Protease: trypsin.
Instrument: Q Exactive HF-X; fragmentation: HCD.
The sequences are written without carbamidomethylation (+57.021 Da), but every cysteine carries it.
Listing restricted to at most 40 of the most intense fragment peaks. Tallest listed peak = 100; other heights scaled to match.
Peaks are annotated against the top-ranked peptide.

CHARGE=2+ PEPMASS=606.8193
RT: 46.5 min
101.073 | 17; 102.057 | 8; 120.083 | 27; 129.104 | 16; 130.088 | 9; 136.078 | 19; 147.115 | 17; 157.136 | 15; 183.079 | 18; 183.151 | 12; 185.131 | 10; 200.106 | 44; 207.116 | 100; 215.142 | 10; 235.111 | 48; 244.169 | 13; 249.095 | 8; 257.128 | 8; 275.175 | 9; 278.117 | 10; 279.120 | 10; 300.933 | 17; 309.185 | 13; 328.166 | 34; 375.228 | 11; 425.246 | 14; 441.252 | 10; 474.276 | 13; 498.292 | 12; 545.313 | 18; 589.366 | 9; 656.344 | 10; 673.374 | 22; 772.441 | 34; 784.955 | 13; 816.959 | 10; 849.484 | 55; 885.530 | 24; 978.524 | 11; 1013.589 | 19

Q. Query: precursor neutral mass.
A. 1211.624 Da, i.e. (m/z − 1.00728) × 2.

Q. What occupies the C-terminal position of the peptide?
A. K (lysine).

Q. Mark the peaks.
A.
y1: 147.115
y3: 375.228
y5: 589.366
y7: 849.484
y7^2: 425.246
y8: 978.524
b2: 235.111
y1-H2O: 129.104
y1-NH3: 130.088
a2: 207.116
internal TI: 215.142
immonium E: 102.057
immonium F: 120.083
immonium Y: 136.078

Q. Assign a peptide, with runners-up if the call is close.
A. SFEPYTIVEK
Assignment confidence: secure

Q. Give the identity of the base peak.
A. You are looking at a2 at m/z 207.116, which corresponds to the first 2 residues (SF), charge 1+, minus CO.

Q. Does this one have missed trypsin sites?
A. Missed sites: 0.

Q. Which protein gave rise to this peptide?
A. 5'-nucleotidase C-terminal domain-containing protein (MX635_08890, A0AAW8RA06, Carnobacterium divergens), residues 794 to 803; the same sequence is also encoded elsewhere (other genes: 1).